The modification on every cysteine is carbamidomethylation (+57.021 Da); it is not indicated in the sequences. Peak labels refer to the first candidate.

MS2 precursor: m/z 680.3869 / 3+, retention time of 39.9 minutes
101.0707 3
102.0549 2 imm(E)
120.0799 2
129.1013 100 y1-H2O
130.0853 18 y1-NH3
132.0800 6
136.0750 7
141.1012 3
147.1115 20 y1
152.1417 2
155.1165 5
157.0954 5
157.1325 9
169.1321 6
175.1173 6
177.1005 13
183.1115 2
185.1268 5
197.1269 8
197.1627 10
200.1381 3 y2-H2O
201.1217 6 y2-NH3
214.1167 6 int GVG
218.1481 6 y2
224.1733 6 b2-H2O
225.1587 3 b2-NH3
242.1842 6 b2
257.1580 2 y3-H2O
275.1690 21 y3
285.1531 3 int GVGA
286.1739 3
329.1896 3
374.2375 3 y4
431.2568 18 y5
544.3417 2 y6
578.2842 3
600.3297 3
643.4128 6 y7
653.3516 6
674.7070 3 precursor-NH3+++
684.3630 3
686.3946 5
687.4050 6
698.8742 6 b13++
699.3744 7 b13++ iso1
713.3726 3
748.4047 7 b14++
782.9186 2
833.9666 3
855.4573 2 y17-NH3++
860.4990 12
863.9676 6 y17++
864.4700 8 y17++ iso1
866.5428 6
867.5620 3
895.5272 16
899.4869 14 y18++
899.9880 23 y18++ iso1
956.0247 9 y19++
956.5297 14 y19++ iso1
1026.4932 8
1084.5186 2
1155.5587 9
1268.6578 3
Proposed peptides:
1) KLAGGKRVENVEDVLGVGAK - 99%
Mods: none | Error: -7.2 ppm | Matched intensity: 63% | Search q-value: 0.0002 | Source protein: Polyribonucleotide nucleotidyltransferase (pnp, Q8CJQ6) | Residues: 685-704 | Protein's organism: Streptomyces coelicolor

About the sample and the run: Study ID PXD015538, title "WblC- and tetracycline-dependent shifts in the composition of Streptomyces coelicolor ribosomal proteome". In terms of species, the sample is from Streptomyces coelicolor A3(2). YEME cultures treated with 0.25 µg/ml tetracycline for 2 h; 70S ribosomes purified by sucrose gradient, urea denatured, reduced, alkylated, trypsin digested, C18 cleaned; nanoLC C18 100 min gradient, Q Exactive HCD, label-free quantification in MaxQuant. Recorded for this sample: strain: A3(2); material: 70S ribosome fraction; genotype: wild type; treatment: untreated. Protein digestion was performed with trypsin. Spectra were acquired by HCD fragmentation; the instrument was Q Exactive.